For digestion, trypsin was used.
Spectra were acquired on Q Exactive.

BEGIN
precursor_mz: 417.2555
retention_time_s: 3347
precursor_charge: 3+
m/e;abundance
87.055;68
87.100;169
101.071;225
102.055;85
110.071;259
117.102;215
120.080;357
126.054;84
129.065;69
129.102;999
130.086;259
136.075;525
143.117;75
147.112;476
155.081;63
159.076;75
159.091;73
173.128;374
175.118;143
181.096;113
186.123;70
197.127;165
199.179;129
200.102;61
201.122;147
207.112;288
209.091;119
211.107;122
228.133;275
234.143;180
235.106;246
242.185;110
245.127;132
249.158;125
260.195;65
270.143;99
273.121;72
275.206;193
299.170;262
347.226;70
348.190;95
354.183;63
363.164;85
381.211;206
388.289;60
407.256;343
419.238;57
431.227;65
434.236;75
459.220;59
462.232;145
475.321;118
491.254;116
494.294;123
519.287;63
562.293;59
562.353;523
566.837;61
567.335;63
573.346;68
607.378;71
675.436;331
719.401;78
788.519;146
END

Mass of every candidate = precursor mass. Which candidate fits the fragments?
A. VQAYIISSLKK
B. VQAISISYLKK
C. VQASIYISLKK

Answer: A
Matched b and y ions by option: 10 for A, 5 for B and 6 for C.

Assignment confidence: high, 99%
Peak labels:
  101.071 immonium Q
  129.102 y1-H2O
  130.086 y1-NH3
  136.075 immonium Y
  147.112 y1
  211.107 b2-NH3
  228.133 b2
  275.206 y2
  299.170 b3
  348.190 int AYI
  363.164 int QAY
  388.289 y3
  434.236 a4
  462.232 b4
  475.321 y4
  562.353 y5
  566.837 y10-H2O^2+
  567.335 y10-H2O^2+ isotope
  675.436 y6
  788.519 y7